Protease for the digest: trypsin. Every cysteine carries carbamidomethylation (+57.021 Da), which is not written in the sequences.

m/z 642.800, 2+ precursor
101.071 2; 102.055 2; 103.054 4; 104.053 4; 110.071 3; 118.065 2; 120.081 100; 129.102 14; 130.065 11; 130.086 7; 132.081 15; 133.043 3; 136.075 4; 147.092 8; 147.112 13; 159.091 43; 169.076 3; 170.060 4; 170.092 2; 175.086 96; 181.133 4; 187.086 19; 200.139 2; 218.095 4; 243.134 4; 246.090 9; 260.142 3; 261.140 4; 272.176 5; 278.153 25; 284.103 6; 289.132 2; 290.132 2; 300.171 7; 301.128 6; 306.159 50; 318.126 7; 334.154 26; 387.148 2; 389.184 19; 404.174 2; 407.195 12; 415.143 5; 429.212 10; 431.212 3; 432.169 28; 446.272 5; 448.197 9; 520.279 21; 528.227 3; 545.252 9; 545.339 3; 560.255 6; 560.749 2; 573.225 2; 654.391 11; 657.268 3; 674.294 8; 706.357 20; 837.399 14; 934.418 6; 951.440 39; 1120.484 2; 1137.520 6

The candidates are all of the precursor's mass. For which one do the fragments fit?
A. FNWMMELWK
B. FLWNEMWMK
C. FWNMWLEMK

FWNMWLEMK, option C. Compare the matched b and y ions: 6 for A, 3 for B and 10 for C.

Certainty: very strong, 99%
Peak identities:
| m/z | ion |
|---|---|
| 120.081 | Imm-F |
| 306.159 | a2 |
| 159.091 | Imm-W |
| 951.440 | y7 |
| 432.169 | internal-WNM |
| 334.154 | b2 |
| 278.153 | y2 |
| 520.279 | y4 |
| 706.357 | y5 |
| 389.184 | y3-H2O |
| 837.399 | y6 |
| 129.102 | y1-H2O |
| 147.112 | y1 |
| 407.195 | y3 |
| 429.212 | internal-WLE |
| 448.197 | b3 |
| 246.090 | internal-NM |
| 545.252 | internal-NMWL |
| 130.086 | y1-NH3 |
| 300.171 | internal-WL |
| 318.126 | internal-MW |
| 934.418 | y7-NH3 |
| 1137.520 | y8 |
| 560.255 | y8-H2O++ |
| 301.128 | internal-WN |
| 272.176 | internal-WL-CO |
| 218.095 | internal-NM-CO |
| 243.134 | internal-LE |
| 104.053 | Imm-M |
| 431.212 | internal-MWL |
| 260.142 | y2-H2O |
| 290.132 | internal-MW-CO |
| 560.749 | y8-NH3++ |
| 102.055 | Imm-E |